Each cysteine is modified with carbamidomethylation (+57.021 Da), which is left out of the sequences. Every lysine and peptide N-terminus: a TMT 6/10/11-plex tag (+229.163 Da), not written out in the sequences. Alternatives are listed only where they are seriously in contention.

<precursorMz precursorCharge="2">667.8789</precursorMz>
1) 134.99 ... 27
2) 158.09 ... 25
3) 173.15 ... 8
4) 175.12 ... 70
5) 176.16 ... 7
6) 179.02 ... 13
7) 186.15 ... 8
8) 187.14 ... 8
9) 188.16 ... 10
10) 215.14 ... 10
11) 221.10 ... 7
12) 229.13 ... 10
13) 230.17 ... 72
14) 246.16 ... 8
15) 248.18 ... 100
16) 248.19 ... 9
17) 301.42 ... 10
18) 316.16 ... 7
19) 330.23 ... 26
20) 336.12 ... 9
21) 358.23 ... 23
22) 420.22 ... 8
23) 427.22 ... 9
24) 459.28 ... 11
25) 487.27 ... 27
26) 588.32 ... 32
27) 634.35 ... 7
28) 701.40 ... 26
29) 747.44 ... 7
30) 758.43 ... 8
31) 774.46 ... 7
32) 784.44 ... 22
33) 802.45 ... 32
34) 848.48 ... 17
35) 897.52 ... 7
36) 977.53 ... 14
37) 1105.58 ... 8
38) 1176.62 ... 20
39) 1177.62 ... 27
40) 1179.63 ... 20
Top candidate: QETLTISSAR
Confidence: 99%
PTMs: only the fixed ones
Chemical formula: C53[13C]4H100N15[15N]O20
Theoretical neutral mass: 1333.7404 Da
Matched intensity: 61%
Bonds covered: 8 of 9
Precursor neutral mass: 1333.743 Da
What each peak is: 158.09 (y1-NH3+), 175.12 (y1+), 187.14 (int TL-CO), 215.14 (int TL), 229.13 (y2-NH3+), 230.17 (whole tag), 246.16 (y2+), 316.16 (y3-NH3+), 330.23 (a1+), 358.23 (b1+), 420.22 (y4+), 459.28 (a2+), 487.27 (b2+), 588.32 (b3+), 634.35 (y6+), 701.40 (b4+), 747.44 (y7+), 774.46 (a5+), 784.44 (b5-H2O+), 802.45 (b5+), 848.48 (y8+), 897.52 (b6-H2O+), 977.53 (y9+)

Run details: Species sampled: Mus musculus. Recorded for this sample: run type: fraction series; material: hippocampus; time: 12 months of age; extract: RIPA-insoluble fraction (8 M urea, 2% SDS); tmt mix: wild type and N40K transgenic; fraction: 34. The protease used was trypsin. Run on Q Exactive HF, fragmented with HCD.